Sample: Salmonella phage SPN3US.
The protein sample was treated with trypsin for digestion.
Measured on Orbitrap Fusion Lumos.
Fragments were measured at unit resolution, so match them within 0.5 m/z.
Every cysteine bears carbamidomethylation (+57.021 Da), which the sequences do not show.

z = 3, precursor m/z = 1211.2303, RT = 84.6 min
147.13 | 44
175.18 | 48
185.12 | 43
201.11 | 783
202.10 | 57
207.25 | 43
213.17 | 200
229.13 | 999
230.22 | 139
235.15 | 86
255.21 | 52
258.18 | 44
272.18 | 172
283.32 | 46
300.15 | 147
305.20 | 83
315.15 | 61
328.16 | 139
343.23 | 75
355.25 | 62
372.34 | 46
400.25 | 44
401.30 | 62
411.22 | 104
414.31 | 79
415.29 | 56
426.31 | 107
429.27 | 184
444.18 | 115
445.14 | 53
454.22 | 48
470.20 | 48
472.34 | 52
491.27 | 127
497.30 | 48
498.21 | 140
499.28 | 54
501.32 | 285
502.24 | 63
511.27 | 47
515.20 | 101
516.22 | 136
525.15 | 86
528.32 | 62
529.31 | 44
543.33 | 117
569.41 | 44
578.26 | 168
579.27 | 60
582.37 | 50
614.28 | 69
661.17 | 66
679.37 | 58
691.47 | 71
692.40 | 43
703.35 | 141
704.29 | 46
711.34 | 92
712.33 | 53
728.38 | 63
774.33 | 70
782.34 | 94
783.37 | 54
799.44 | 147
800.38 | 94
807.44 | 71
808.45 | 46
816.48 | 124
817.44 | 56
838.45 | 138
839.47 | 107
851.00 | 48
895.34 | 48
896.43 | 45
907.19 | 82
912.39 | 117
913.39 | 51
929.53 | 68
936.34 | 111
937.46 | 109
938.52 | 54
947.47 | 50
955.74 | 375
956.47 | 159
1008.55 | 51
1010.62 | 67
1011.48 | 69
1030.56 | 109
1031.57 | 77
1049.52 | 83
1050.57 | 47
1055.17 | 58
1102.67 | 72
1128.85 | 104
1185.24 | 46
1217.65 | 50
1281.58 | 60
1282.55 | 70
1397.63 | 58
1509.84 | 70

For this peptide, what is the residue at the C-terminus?
Arginine, i.e. R.

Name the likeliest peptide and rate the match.
DLVPDSESYQEIFAQPHATDENDTLLSDTQPR (99%)

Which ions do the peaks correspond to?
- 175.18: y1
- 201.11: a2
- 213.17: b4++
- 229.13: b2
- 255.21: y2-NH3
- 272.18: y2
- 300.15: a3
- 328.16: b3
- 400.25: y3
- 501.32: y4
- 502.24: y4 M+1
- 703.35: y6
- 704.29: y6 M+1
- 728.38: a7
- 799.44: y7-NH3
- 800.38: y7-NH3 M+1
- 816.48: y7
- 817.44: y7 M+1
- 838.45: y15++
- 907.19: y16++
- 929.53: y8
- 955.74: y17++
- 1030.56: y9
- 1031.57: y9 M+1
- 1055.17: y19++
- 1128.85: y20++
- 1185.24: y21++

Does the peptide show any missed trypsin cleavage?
No missed cleavages.

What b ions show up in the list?
b2, b3 and b4.